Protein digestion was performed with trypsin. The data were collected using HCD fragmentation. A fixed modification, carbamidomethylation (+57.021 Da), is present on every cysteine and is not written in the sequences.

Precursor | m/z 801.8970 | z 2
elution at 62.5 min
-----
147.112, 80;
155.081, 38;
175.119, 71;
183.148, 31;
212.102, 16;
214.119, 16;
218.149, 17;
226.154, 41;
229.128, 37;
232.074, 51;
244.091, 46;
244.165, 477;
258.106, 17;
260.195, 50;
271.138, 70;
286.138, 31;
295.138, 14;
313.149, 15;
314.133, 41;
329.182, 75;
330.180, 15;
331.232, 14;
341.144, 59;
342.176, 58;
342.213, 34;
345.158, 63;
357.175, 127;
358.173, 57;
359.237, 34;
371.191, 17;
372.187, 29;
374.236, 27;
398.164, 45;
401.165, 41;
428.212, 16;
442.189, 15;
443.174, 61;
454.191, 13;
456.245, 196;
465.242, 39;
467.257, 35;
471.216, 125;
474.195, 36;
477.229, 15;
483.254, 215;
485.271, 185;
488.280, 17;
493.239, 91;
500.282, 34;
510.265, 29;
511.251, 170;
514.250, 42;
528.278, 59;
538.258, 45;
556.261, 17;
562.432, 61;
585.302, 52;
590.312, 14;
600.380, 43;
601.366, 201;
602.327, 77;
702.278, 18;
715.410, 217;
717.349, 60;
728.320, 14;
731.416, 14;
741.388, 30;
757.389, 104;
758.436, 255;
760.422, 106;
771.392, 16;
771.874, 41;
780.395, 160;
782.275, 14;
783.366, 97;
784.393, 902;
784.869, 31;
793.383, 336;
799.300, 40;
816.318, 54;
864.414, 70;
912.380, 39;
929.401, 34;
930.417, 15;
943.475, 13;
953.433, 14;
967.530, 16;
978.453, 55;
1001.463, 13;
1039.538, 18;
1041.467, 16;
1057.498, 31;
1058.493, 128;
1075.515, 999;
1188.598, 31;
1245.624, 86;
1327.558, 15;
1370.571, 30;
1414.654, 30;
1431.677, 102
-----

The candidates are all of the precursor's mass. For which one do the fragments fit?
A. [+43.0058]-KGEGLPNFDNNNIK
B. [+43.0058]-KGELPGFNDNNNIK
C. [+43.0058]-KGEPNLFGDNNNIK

A, [+43.0058]-KGEGLPNFDNNNIK. Matching the b and y ions to the spectrum gives 17 for A, 12 for B and 11 for C.

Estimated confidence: 0.99
Annotated peaks:
1075.515 y9
793.383 prec-NH3^2+
511.251 b5-NH3
1058.493 y9-NH3
357.175 GEGL internal
1431.677 y13
1245.624 y11
147.112 y1
602.327 y5
864.414 y7
717.349 y6
341.144 b3-NH3
528.278 b5
342.176 NNI internal
358.173 b3
978.453 y8
585.302 y5-NH3
260.195 y2
244.091 GEG internal
538.258 y9^2+
398.164 b4-NH3
229.128 b2
474.195 PNFD internal
500.282 a5
1188.598 y10
1057.498 y9-H2O
1414.654 y13-NH3
510.265 b5-H2O
374.236 y3
702.278 PNFDNN internal
488.280 y4
212.102 b2-NH3
330.180 a3
1001.463 b9